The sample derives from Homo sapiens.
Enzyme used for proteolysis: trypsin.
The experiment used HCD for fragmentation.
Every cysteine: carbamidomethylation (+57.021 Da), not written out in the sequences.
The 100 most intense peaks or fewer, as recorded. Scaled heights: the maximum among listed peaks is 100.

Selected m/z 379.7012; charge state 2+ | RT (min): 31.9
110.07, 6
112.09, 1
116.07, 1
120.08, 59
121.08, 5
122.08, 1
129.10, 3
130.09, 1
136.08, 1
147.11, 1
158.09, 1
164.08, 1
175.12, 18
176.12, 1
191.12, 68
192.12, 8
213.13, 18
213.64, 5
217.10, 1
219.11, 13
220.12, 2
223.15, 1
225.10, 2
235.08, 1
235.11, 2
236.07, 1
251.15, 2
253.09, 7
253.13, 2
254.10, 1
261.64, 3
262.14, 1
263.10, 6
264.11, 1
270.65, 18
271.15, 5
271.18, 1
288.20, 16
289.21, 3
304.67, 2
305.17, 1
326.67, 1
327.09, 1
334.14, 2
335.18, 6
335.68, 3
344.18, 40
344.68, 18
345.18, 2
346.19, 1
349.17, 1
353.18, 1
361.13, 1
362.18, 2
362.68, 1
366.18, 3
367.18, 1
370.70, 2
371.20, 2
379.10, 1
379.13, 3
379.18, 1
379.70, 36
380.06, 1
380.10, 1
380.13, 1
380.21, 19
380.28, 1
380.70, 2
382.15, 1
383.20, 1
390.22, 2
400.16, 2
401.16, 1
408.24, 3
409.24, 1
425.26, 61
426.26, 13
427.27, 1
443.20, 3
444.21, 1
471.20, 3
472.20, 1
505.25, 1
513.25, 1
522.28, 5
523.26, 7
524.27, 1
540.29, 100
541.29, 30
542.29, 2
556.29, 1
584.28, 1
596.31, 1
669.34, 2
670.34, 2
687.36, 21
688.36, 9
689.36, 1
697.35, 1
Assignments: 110.07 = imm(H) | 112.09 = imm(R-17) | 120.08 = imm(F) | 121.08 = imm(F) isotope | 158.09 = y1-17 | 175.12 = y1 | 176.12 = y1 isotope | 191.12 = a2 | 192.12 = a2 isotope | 219.11 = b2 | 220.12 = b2 isotope | 223.15 = HI-28 internal | 225.10 = DH-28 internal | 235.11 = FD-28 internal | 251.15 = HI internal | 253.09 = DH internal | 254.10 = DH internal isotope | 261.64 = y4-18^2 | 262.14 = y4-17^2 | 263.10 = FD internal | 264.11 = FD internal isotope | 270.65 = y4^2 | 271.15 = y4^2 isotope | 271.18 = y2-17 | 288.20 = y2 | 289.21 = y2 isotope | 334.14 = b3 | 335.18 = y5-18^2 | 335.68 = y5-18^2 isotope | 344.18 = y5^2 | 344.68 = y5^2 isotope | 345.18 = y5^2 2nd isotope | 366.18 = DHI internal | 367.18 = DHI internal isotope | 370.70 = prec-18^2 | 371.20 = prec-18^2 isotope | 379.70 = prec^2 | 400.16 = FDH internal | 408.24 = y3-17 | 409.24 = y3-17 isotope | 425.26 = y3 | 426.26 = y3 isotope | 427.27 = y3 2nd isotope | 443.20 = a4 | 444.21 = a4 isotope | 471.20 = b4 | 472.20 = b4 isotope | 513.25 = FDHI internal | 522.28 = y4-18 | 523.26 = y4-17 | 524.27 = y4-17 isotope | 540.29 = y4 | 541.29 = y4 isotope | 542.29 = y4 2nd isotope | 556.29 = a5 | 584.28 = b5 | 669.34 = y5-18 | 670.34 = y5-17 | 687.36 = y5 | 688.36 = y5 isotope | 689.36 = y5 2nd isotope
Matches:
  AFDHIR [very strong, 99%]
Molecular formula: C34H51N11O9; Calculated mass: 757.3871 Da; Precursor mass error: +1.0 ppm; Backbone bonds with an ion: 5 of 5; Protein match: Transketolase-like protein 1 (TKTL1, P51854); Order taken from the database: none